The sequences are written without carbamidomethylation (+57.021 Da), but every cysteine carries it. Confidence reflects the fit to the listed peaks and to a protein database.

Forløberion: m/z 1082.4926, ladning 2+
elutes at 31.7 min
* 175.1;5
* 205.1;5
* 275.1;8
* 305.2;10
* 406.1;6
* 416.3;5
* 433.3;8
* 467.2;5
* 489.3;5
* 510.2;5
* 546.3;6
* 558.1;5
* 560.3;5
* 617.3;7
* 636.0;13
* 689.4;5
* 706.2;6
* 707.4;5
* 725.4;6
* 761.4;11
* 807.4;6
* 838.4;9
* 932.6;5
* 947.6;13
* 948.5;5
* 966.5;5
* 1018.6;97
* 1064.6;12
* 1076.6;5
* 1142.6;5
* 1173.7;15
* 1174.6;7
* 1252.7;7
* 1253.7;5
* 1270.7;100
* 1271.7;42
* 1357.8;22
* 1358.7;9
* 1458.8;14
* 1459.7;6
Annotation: y13 (1270.7) | y13+i (1271.7) | y14 (1357.8) | y12 (1173.7) | y15 (1458.8) | y13(2+) (636.0) | y10 (947.6) | y8 (761.4) | y3 (305.2) | y14+i (1358.7) | y13-18 (1252.7) | y6 (617.3) | y12+i (1174.6) | b7 (807.4) | y15+i (1459.7) | y5 (546.3) | b6 (706.2) | b6-17 (689.4) | y10+i (948.5) | b5-17 (558.1) | y4-17 (416.3) | y18(2+) (932.6) | y11 (1076.6)
Top hit: TAQCNMTSPPEGEGSAIQSAK
Match confidence: 0.99
Elemental formula: C86H142N26O35S2; Calculated mass: 2162.9572 Da; Share of listed intensity explained: 62%; Measured neutral mass: 2162.971 Da

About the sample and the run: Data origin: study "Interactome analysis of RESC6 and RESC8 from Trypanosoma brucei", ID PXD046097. Organism(s): Trypanosoma brucei. Recorded for this sample: strain: procyclic form 29-13; material: mitochondrial extract; extract: streptavidin pulldown of biotinylated proteins; genotype: RESC8-TurboID, RESC14 RNAi. Cleaved with trypsin. MS instrument: Orbitrap Fusion Lumos | fragmentation: HCD. MS2 resolution: low (0.5 m/z tolerance).